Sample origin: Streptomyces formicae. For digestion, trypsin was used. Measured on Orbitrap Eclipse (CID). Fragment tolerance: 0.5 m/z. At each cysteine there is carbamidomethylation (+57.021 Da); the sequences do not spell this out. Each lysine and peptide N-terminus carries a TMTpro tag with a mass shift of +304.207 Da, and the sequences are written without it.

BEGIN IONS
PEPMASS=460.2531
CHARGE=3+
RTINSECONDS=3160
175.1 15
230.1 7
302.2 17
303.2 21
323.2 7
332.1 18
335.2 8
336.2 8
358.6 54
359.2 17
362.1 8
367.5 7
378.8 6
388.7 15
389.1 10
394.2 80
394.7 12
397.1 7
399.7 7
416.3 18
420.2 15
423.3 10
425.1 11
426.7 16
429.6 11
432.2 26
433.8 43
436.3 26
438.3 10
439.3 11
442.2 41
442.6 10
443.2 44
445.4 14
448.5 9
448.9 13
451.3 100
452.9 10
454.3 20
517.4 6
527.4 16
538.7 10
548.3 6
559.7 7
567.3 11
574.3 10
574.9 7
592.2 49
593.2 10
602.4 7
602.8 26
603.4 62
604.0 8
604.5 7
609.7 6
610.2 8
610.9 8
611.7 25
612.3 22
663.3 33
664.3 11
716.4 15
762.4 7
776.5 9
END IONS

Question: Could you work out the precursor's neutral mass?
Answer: That works out to 1377.737 Da: (m/z − 1.00728) × 3.

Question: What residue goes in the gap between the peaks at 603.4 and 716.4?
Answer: A residue mass of 113.1, that of leucine or isoleucine (L/I), matches the observed gap of 113.0.

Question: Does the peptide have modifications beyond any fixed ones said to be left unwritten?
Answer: No, none to report.

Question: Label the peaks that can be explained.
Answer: 175.1 y1 | 303.2 y3 | 323.2 y6-H2O^2 | 332.1 y6^2 | 358.6 b5^2 | 362.1 b1 | 388.7 y7^2 | 394.2 b6^2 | 438.3 y8^2 | 454.3 parent-H2O^3 | 538.7 b8^2 | 567.3 b9^2 | 592.2 y5 | 593.2 y5 iso1 | 602.8 b10^2 | 603.4 b4 | 663.3 y6 | 664.3 y6 iso1 | 716.4 b5 | 776.5 y7

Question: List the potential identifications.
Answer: GAAVLAECGAR
How sure: 98%

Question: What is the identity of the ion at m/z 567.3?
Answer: The m/z 567.3 peak is b9^2, meaning the first 9 residues (GAAVLAECG), charge 2+.

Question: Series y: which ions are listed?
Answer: y1, y3, y5, y6, y7 and y8.

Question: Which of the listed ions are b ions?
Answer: b1, b4, b5, b6, b8, b9 and b10.